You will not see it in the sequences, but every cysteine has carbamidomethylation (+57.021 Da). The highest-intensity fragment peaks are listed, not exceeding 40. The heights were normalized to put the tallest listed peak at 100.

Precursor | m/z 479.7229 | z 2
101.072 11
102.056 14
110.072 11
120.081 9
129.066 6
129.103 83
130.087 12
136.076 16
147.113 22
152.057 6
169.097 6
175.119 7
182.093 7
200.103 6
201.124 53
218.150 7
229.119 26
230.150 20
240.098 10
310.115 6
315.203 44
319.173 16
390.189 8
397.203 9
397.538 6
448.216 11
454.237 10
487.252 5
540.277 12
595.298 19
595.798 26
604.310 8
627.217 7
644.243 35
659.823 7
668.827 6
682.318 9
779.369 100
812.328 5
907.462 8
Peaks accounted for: {"147.11": "y1", "218.15": "y2", "315.20": "y3", "487.25": "y5", "644.24": "b6", "812.33": "b8", "129.10": "y1-H2O", "130.09": "y1-NH3", "201.12": "y2-NH3", "627.22": "b6-NH3", "310.12": "HGD internal", "110.07": "imm(H)", "136.08": "imm(Y)"}
Rank 1: YGNHGDPAK - 98%
Molecular formula: C41H59N13O14; Mass error: +0.8 ppm; Share of listed intensity explained: 45%; Bond coverage: 4 of 8; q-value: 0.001; From protein: Enoyl-[acyl-carrier-protein] reductase, mitochondrial (Mecr, Q9DCS3); Protein positions: 48-56; Protein's organism: Mus musculus; Precursor neutral mass: 957.431 Da; Residues whose order the peaks leave open: Y1-H4, G5-D6

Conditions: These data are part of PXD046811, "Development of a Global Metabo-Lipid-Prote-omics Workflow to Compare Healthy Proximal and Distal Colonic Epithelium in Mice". The sample under study is from Mus musculus. Protein cleavage by trypsin. Instrument used: Q Exactive HF-X. Fragmentation used: HCD.